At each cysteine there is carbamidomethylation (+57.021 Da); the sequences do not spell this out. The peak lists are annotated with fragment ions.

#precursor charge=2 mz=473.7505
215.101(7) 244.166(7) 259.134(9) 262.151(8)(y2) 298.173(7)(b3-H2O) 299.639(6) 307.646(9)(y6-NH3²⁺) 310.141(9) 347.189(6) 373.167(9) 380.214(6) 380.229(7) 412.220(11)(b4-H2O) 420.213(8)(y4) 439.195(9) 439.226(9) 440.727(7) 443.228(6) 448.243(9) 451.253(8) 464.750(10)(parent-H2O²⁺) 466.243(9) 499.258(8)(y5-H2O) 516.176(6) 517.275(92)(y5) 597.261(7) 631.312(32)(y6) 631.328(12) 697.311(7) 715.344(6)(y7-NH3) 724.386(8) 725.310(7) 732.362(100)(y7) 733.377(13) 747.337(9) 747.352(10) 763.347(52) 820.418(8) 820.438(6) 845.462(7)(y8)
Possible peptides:
#1 TLTNPGTSR	0.99
Mods: none
Formula: C38H67N13O15
Calculated mass: 945.4880 Da
Precursor mass error: -1.6 ppm
Backbone bonds with an ion: 6 of 8
Neutral mass: 945.486 Da
Stretches of unproven order: G6-T7, S8-R9

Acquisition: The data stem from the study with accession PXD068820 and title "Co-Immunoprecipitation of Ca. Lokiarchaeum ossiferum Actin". Sample origin: Candidatus Lokiarchaeum ossiferum. The study asks which proteins interact with the archaeal actin homologue (Lokiactin) in the Asgard archaeon Candidatus Lokiarchaeum ossiferum, as part of work on actin-dependent protrusion dynamics and crawling motility. Formaldehyde-crosslinked enrichment cultures were lysed, and Lokiactin complexes were immunoprecipitated with an anti-Lokiactin antibody, with IgG beads as the negative control, in replicate pull-downs. Experimental condition: material: formaldehyde-crosslinked cell lysate; treatment: IgG beads (control); extract: immunoprecipitation, on-bead digest. The peptides come from proteins digested with trypsin. Mass spectrometer used: timsTOF HT.